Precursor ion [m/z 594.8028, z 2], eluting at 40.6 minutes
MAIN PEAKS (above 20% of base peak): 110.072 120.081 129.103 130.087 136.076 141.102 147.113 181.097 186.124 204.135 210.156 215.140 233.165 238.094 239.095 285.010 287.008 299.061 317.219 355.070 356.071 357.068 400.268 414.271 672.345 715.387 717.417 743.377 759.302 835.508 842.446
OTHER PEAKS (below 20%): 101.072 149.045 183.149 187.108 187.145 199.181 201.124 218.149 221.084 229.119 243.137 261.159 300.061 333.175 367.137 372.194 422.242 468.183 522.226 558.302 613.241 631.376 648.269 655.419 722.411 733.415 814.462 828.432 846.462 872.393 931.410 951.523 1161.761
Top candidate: (carb)-GHETYQIIGK
Certainty: high
Mods: carbamylation on the N-terminus
Precursor mass error: -2.1 ppm
Share of listed intensity explained: 30%
Bonds covered: 7 of 9
Protein match: UDP-N-acetylmuramoyl-L-alanyl-D-glutamate--2,6-diaminopimelate ligase (murE, Q182Z8)
Protein positions: 457-466
Measured neutral mass: 1187.591 Da
Order not shown by the fragments: G1-H2, Y5-Q6
Matched peaks: 147.113: y1, 204.135: y2, 317.219: y3, 951.523: y8, 238.094: b2, 367.137: b3, 468.183: b4, 759.302: b6, 872.393: b7, 129.103: y1-H2O, 130.087: y1-NH3, 186.124: y2-H2O, 187.108: y2-NH3, 613.241: b5-H2O, 101.072: imm. Q, 110.072: imm. H, 136.076: imm. Y

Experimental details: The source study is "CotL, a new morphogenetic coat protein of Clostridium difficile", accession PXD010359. The sample material stems from Clostridioides difficile 630. Sample conditions: strain: 630; material: spores; extract: total spore proteins, urea 8 M. Proteolysis was carried out with trypsin. Data were collected with HCD fragmentation on Q Exactive HF.